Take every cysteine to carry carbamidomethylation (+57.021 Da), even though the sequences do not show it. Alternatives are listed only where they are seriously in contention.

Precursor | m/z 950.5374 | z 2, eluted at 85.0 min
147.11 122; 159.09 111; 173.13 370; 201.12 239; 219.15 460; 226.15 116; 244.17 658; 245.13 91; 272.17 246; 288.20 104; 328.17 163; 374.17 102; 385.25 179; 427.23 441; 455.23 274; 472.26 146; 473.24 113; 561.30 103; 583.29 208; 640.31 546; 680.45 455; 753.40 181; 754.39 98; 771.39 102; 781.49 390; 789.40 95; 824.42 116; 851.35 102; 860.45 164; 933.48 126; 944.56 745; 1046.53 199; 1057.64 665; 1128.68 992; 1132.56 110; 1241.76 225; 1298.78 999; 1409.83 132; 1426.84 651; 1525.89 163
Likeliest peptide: Q[+0.9840]PFVQGLALYTPVVLPR at M+1
Confidence in the match: 0.90
PTMs: deamidation on Q1
Elemental formula: C91H143N21O23
Matched intensity: 63%
Bond coverage: 11 of 16
Protein match: Angiotensinogen (AGT, P01019)
Measured neutral mass: 1899.060 Da (M+1 peak)
Residues whose order the peaks leave open: Q1-F3, P12-V14, P16-R17
Fragment assignments: 1298.78 (y12), 1128.68 (y10), 944.56 (y8), 1057.64 (y9), 1426.84 (y13), 640.31 (b6-18), 680.45 (y6), 781.49 (y7), 455.23 (b4-18), 272.17 (y2), 1241.76 (y11), 583.29 (b5-18), 753.40 (b7-18), 385.25 (y3), 472.26 (int PFVQ), 473.24 (b4), 374.17 (b3), 245.13 (int PF)

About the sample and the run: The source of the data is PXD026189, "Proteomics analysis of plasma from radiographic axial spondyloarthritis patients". The sample was obtained from Homo sapiens. Sample details: material: depleted plasma; treatment: adalimumab; clinical group: axial spondyloarthritis, responder. Peptides were produced with trypsin as the protease. Mass spectrometer used: Q Exactive HF.